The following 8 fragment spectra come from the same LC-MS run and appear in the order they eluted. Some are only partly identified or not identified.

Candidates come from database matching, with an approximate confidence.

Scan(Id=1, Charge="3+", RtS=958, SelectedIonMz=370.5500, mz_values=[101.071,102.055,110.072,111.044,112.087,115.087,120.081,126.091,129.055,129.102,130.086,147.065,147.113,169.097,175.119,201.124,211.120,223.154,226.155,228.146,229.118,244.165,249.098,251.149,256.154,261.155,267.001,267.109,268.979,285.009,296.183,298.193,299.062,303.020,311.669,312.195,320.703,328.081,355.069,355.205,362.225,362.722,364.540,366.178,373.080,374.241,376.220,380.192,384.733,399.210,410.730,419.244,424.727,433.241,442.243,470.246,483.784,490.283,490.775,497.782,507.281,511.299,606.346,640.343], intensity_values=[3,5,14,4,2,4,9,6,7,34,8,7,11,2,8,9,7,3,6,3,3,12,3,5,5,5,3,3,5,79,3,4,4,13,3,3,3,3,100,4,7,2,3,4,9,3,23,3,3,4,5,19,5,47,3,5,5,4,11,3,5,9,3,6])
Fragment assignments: y1 +K 147.113, y2 +P 244.165, b6++ 376.220, b7++ +N 433.241, y1-H2O 129.102, y1-NH3 130.086, y2-H2O 226.155, b2-NH3 296.183, b4-NH3 507.281, b5-NH3 606.346, b7-NH3++ 424.727, precursor-NH3+++ 364.540, imm. Q 101.071, imm. R-NH3 112.087
Call: RRPNVQNPK at M+1
Confidence: 99%
Not ruled out: none
Monoisotopic mass: 1107.6261 Da | Matched intensity: 27% | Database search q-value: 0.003 | Measured neutral mass: 1108.628 Da (M+1 peak) | Order taken from the database: R1-Q6

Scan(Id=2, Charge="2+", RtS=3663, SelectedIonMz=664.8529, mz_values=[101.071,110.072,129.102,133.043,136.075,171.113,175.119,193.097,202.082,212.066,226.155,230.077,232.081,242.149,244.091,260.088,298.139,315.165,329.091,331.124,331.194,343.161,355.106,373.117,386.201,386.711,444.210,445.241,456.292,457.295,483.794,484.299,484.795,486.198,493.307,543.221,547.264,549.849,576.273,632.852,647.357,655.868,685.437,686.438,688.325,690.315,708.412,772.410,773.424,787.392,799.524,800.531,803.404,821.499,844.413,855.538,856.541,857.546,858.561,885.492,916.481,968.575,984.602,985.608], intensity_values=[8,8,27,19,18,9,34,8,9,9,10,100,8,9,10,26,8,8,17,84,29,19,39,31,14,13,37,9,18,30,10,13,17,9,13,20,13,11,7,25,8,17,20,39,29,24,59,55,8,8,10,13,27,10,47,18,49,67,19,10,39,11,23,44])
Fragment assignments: y1 +R 175.119, y4 +PQM(+15.99) 547.264, y6 +PK 772.410, y6++ 386.711, y7 +L 885.492, b3 +(+27.99)-SSG 260.088, b4 +A 331.124, b5 +L 444.210, y6-CH4SO 708.412, y7-CH4SO 821.499, precursor-CH4SO++ 632.852, imm. Q 101.071
Call: (+27.99)-SSGALLPKPQM(+15.99)R
Confidence: 70%
Not ruled out: (+27.99)-SSGALLPKP(+15.99)QMR (prob. 5%); SS(+27.99)GALLPKPQM(+15.99)R (prob. 5%); S(+27.99)SGALLPKPQM(+15.99)R (prob. 5%)
The doubt is over which residue is modified.
Measured neutral mass: 1327.691 Da

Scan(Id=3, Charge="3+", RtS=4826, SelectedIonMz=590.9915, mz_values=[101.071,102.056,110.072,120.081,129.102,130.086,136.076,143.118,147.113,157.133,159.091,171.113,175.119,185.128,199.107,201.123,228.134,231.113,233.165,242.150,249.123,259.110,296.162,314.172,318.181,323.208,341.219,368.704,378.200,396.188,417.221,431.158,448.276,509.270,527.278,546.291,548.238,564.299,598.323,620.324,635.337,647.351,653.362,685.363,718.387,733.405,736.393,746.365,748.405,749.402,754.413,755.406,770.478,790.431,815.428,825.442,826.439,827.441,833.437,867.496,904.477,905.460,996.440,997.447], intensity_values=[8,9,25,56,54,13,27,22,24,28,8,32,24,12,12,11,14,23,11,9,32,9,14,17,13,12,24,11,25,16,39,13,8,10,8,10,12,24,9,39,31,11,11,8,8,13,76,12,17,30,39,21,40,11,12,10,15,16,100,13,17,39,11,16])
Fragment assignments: y1 +K 147.113, y4 +SGS 378.200, y6 +SV 564.299, y7 +A 635.337, y8 +T 736.393, y9 +P 833.437, y9++ 417.221, y10 +A 904.477, b2 +(+27.99)-AK 228.134, b3 +I 341.219, b3++ 171.113, b7 653.362, b8 +T 754.413, b9 +L 867.496, y1-H2O 129.102, y1-NH3 130.086, y6-H2O 546.291, y9-H2O 815.428, b3-H2O 323.208, b7-H2O++ 318.181, b8-H2O++ 368.704, internal LA-CO 157.133, internal LA 185.128, internal PT 199.107
Call: (+27.99)-AKIPGTGTLAPTASVSGSK
Confidence: 85%
Not ruled out: something else (prob. 15%)
Monoisotopic mass: 1769.9523 Da | Matched intensity: 48% | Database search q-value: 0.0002 | Measured neutral mass: 1769.953 Da | Order taken from the database: A1-K2, P4-G7, S14-V15, S16-S18

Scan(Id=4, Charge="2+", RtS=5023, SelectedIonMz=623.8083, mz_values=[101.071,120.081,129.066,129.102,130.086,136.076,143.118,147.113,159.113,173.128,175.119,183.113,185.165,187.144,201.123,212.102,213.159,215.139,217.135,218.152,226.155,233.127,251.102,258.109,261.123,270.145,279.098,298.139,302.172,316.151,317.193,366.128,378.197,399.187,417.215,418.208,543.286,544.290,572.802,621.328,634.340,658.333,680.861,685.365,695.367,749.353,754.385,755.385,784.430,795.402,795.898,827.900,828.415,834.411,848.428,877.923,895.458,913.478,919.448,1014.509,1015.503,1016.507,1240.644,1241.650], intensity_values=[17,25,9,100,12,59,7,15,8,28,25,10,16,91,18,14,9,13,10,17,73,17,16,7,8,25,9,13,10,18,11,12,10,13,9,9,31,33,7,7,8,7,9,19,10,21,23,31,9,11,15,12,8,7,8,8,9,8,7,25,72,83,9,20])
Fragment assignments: y1 +R 175.119, y5 634.340, y6 +D 749.353, y7 +V 848.428, b2 +(+27.99)-IQ 270.145, b3 +E 399.187, y3-NH3 418.208, y6-CH4SO 685.365, y7-CH4SO 784.430, y8-CH4SO 913.478, imm. Q 101.071
Call: (+27.99)-IQEVDAQM(+15.99)LR
Confidence: 40%
Not ruled out: something else (prob. 60%)
Measured neutral mass: 1245.602 Da

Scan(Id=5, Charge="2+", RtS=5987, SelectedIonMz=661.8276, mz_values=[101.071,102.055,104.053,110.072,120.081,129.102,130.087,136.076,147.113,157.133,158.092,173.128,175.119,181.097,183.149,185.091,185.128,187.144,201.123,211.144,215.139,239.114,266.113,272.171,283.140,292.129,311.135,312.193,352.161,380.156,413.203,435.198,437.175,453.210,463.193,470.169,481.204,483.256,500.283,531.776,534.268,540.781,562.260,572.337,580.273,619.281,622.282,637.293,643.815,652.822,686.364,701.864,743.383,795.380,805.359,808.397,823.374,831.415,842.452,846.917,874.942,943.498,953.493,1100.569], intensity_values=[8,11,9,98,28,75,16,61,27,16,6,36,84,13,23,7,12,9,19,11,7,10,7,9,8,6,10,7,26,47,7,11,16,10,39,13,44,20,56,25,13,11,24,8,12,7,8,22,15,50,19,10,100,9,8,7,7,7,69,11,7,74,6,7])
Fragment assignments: y1 +R 175.119, y4 +PLD 500.283, y5 +W 686.364, y6 +G 743.383, y7 +V 842.452, y8 +T 943.498, y9++ +H 540.781, b3 +(+27.99)-VDH 380.156, b4 +T 481.204, b5 +V 580.273, b6 +G 637.293, b7 +W 823.374, y1-NH3 158.092, y4-NH3 483.256, y9-H2O++ 531.776, b4-H2O 463.193, b5-H2O 562.260, b6-H2O 619.281, b7-H2O 805.359, a3 352.161, a4 453.210, a7 795.380, precursor-H2O++ 652.822, internal TV-CO 173.128, internal PL-CO 183.149, internal TV 201.123, internal PL 211.144, internal HT 239.114, imm. H 110.072
Call: (+27.99)-VDHTVGWPLDR
Confidence: 90%
Not ruled out: none
Monoisotopic mass: 1321.6415 Da | Matched intensity: 66% | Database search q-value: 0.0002 | Measured neutral mass: 1321.641 Da | Order taken from the database: V1-D2, P8-D10

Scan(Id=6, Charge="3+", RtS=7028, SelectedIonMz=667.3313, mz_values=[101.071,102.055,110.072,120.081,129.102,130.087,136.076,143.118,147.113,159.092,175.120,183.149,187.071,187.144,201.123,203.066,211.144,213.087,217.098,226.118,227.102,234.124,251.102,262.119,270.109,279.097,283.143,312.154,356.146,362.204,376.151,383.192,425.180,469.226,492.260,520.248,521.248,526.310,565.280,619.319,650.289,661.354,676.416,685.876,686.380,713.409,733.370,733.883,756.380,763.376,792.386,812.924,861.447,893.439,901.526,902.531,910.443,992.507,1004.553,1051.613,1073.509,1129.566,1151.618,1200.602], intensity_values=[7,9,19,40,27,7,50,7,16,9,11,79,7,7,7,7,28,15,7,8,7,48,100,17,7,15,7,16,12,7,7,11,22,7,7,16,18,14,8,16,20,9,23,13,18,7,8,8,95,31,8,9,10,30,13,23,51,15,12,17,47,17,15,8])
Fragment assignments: y1 +K 147.113, y3 +SQ 362.204, y6 +LS(+27.99)A 661.354, y7 +M 792.386, y8 +T 893.439, y9 +V 992.507, y10 +H 1129.566, y11 +A 1200.602, y14++ +PDV 756.380, y15++ +L 812.924, y16++ +P 861.447, b2 +DY 279.097, b3 +P 376.151, y1-H2O 129.102, y1-NH3 130.087, a2 251.102, internal PDV 312.154, internal PDVA 383.192, internal HVTM 469.226, internal PDVAH 520.248, internal PDVAHV 619.319, imm. Q 101.071, imm. H 110.072, imm. Y 136.076
Call: DYPLPDVAHVTMLS(+27.99)ASQK
Confidence: 80%
Not ruled out: something else (prob. 20%)
Measured neutral mass: 1998.972 Da

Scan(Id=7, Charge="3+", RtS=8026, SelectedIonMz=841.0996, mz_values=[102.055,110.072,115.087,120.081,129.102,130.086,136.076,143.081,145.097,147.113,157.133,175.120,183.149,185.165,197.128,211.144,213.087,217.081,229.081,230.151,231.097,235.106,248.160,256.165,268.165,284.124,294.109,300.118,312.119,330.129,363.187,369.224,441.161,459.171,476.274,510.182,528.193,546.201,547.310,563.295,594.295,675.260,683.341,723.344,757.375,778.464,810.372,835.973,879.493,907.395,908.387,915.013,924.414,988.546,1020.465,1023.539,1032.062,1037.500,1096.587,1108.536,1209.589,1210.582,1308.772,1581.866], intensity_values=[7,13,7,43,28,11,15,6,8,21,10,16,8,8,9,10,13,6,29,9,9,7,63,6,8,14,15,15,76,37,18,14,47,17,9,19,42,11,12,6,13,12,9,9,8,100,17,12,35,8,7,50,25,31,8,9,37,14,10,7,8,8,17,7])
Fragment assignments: y1 +K 147.113, y2 +T 248.160, y3 +D 363.187, y4 +L 476.274, y5 +A 547.310, y14++ 778.464, y15++ +D 835.973, y16++ +S 879.493, y17++ +A 915.013, y18++ +F 988.546, y19++ +S 1032.062, y20++ +E 1096.587, b2 +(+27.99)-EA 229.081, b3 +T 330.129, b4 +E 459.171, b5 +S 546.201, y1-H2O 129.102, y1-NH3 130.086, y2-H2O 230.151, y19-NH3++ 1023.539, b3-H2O 312.119, b4-H2O 441.161, b5-H2O 528.193, b6-H2O 675.260, internal PI-CO 183.149, internal PV 197.128, internal PI 211.144, internal DP 213.087, internal ES 217.081, internal TE 231.097, internal SF 235.106, internal PVA 268.165, internal SDP 300.118, imm. E 102.055, imm. F 120.081, imm. Y 136.076
Call: (+27.99)-EATESFASDPILYRPVAVALDTK
Confidence: 90%
Not ruled out: none
Monoisotopic mass: 2520.2748 Da | Matched intensity: 74% | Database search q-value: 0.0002 | Measured neutral mass: 2520.277 Da | Order taken from the database: E1-A2, P10-V18

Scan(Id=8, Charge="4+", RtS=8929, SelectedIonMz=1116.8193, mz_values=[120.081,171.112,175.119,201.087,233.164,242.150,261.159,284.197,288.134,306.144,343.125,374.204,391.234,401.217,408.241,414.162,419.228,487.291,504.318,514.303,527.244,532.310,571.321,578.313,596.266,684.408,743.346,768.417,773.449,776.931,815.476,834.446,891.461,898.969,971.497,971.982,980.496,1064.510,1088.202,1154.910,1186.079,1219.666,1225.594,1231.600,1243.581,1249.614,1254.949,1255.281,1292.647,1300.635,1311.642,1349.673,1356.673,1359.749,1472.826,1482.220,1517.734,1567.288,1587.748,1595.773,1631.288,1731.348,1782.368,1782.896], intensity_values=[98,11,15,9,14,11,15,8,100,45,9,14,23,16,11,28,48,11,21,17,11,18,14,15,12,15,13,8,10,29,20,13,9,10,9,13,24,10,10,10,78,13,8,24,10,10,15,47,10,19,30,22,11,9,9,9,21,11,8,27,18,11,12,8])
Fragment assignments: y1 +R 175.119, y6 815.476, y6++ 408.241, y9++ +PQD 578.313, y12++ +QIR 776.931, y13++ +D 834.446, y14++ +E 898.969, y15++ +Y 980.496, y18++ +C(+47.98)FI 1186.079, y19++ +D 1243.581, y21++ +LL 1356.673, y23++ +NH 1482.220, y24++ +A 1517.734, y25++ +V 1567.288, y26++ +G 1595.773, y27++ +A 1631.288, y29++ +SL 1731.348, y32+++ +AET 1254.949, y33+++ +L 1292.647, y34+++ +G 1311.642, b3 +GTF 306.144, b4 +L 419.228, b5 +L 532.310, b8 +GLA 773.449, y12-NH3++ 768.417, y15-H2O++ 971.497, y15-NH3++ 971.982, b3-H2O 288.134, b4-H2O 401.217, b5-H2O 514.303, b6-H2O 571.321, b7-H2O 684.408, a4 391.234, a5 504.318, internal LG 171.112, internal AE 201.087, internal FL-CO 233.164, internal QI 242.150, internal FL 261.159, internal LLG 284.197, imm. F 120.081, y32+++ isotope 1255.281
Call: GTFLLGLAETSLAGVANHLLDC(+47.98)FIYEDQIRPQDREELLR
Confidence: 85%
Not ruled out: something else (prob. 15%)
Monoisotopic mass: 4463.2431 Da | Matched intensity: 77% | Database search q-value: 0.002 | Measured neutral mass: 4463.248 Da | Order taken from the database: G1-F3, E9-T10, S11-L12, N17-H18, C22-I24, Q28-R30, P31-D33, R34-L38

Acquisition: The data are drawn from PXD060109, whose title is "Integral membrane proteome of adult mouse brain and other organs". This one is from Mus musculus. Label-free quantitative proteomics of integral membrane fractions from brain and other organs of adult wild-type mice, used to compare the abundance of calcium transport systems (PMCA, NCX, SERCA) across tissues. There is one run per tissue. Sample conditions: genotype: wild type; material: skeletal muscle; extract: integral membrane fraction (carbonate-extracted); time: adult. Enzyme used for proteolysis: trypsin.